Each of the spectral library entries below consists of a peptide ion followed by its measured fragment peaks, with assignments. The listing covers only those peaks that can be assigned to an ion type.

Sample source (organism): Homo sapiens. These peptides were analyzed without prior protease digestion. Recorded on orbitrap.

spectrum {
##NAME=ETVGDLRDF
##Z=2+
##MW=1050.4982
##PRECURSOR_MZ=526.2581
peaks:
84.045/2 [imm(E-H2O)] 86.097/59 [imm(L/I)] 102.056/6 [a1] 120.081/9 [imm(F)] 129.103/11 [int(VG-CO)] 157.098/4 [int(VG)]
166.087/5 [y1] 173.129/8 [int(TV-CO)] 183.113/3 [int(TV-H2O)] 201.124/13 [int(TV)] 203.103/16 [a2] 213.088/33 [b2-H2O]
229.119/7 [int(DL)] 231.098/11 [b2] 272.125/4 [int(VGD)] 281.113/2 [y2] 312.157/9 [b3-H2O] 385.218/4 [int(DLR)]
437.214/10 [y3] 550.300/100 [y4] 665.326/20 [y5] 704.334/2 [y6-H2O] 722.346/96 [y6] 821.412/41 [y7]
868.415/2 [b8-H2O]
}
Probability correct: 99%